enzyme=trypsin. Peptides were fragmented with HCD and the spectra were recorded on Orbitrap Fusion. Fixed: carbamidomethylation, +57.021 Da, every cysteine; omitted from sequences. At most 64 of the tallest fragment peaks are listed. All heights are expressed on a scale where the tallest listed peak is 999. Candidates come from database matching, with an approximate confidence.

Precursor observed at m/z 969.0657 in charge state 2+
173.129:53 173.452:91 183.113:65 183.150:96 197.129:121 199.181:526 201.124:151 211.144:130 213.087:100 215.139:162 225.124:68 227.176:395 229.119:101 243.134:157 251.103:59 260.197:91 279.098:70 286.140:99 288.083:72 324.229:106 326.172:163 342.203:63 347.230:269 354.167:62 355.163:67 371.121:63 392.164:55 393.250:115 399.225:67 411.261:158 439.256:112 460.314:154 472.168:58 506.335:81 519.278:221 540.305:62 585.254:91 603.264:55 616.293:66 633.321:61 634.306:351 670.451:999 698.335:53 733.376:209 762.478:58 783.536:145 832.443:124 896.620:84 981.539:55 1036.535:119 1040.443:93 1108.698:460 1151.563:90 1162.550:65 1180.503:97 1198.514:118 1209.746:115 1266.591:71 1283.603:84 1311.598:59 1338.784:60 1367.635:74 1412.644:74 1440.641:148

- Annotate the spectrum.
  y6 (670.451), a2 (199.181), y10 (1108.698), b2 (227.176), y3 (347.230), int(PDI) (326.172), int(PILS) (411.261), y4 (460.314), y7 (783.536), y11 (1209.746), int(PDII) (439.256), int(IIP) (324.229), int(LDG) (286.140), y2 (260.197), y8 (896.620), int(ILDG) (399.225), int(ILD) (342.203), y12 (1338.784)

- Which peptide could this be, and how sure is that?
  LILDGSETPDIIPILSLK
Match confidence: very high, 99%

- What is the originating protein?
  3-phosphoshikimate 1-carboxyvinyltransferase (aroA, D5REH3), residues 289 to 306.

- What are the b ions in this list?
  b2.